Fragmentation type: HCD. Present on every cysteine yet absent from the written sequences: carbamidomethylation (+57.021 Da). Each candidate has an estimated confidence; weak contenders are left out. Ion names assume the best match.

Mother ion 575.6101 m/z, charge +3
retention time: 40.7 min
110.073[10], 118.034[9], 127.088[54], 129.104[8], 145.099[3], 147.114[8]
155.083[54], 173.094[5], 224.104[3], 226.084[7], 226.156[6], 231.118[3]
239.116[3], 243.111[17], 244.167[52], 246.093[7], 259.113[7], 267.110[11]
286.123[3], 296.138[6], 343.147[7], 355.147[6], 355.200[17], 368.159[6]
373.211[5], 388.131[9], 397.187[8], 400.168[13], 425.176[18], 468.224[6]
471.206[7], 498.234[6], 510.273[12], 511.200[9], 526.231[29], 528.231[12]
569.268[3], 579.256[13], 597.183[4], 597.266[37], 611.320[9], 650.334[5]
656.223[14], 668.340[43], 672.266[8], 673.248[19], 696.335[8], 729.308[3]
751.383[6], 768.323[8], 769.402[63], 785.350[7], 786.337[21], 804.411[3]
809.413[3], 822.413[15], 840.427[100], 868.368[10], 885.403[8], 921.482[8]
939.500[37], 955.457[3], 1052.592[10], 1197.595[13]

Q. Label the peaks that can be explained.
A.
110.073 → Imm-H
129.104 → y1-H2O
145.099 → AT-CO internal
147.114 → y1
155.083 → AT-H2O internal
173.094 → AT internal
226.156 → y2-H2O
239.116 → TH internal
243.111 → NQ internal
244.167 → y2
246.093 → MN internal
267.110 → HE internal
296.138 → GTH internal
355.200 → y3-H2O
368.159 → THE internal
373.211 → y3
397.187 → TGTH internal
510.273 → y4
611.320 → y5
650.334 → y6-H2O
656.223 → b5-NH3
668.340 → y6
673.248 → b5
751.383 → y7-H2O
768.323 → b6-H2O
786.337 → b6
822.413 → y8-H2O
840.427 → y8
868.368 → b7-NH3
885.403 → b7
921.482 → y9-H2O
939.500 → y9
1052.592 → y10

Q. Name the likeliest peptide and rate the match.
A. [Acetyl]-PMNQCLVATGTHEPK
Certainty: very strong
Also possible: n/a

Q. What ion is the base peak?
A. At m/z 840.427 the ion is y8, which denotes the last 8 residues (ATGTHEPK), charge 1+.